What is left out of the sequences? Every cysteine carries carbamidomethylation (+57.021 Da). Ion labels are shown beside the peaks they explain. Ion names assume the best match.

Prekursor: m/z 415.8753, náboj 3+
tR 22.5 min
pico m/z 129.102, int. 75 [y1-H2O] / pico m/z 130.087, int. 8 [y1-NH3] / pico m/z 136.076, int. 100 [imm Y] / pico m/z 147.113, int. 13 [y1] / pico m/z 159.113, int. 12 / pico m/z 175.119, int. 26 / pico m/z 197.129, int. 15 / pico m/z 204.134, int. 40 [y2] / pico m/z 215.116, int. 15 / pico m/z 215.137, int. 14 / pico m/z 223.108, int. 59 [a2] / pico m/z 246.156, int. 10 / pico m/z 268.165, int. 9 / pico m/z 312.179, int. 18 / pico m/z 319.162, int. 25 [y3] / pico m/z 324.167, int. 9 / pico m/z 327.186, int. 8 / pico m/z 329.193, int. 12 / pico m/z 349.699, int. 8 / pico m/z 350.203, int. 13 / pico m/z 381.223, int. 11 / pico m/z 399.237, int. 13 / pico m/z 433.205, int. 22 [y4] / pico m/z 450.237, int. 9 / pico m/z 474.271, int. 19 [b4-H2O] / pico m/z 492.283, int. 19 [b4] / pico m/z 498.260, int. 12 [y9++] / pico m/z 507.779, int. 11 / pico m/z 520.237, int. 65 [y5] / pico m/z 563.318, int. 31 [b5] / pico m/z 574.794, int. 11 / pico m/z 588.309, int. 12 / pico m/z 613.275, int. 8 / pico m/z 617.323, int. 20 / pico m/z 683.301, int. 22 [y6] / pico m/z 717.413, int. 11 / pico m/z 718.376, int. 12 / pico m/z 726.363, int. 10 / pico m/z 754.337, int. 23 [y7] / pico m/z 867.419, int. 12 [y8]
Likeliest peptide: SYKIAYSNDGK (prob. 99%)
Chemical formula: C55H84N14O19; Calculated mass: 1244.6037 Da; Precursor mass error: +0.3 ppm; Observed mass: 1244.604 Da; Order taken from the database: S1-Y2

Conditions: Sample source (organism): Homo sapiens. The protease here was trypsin. The fragmentation method was HCD.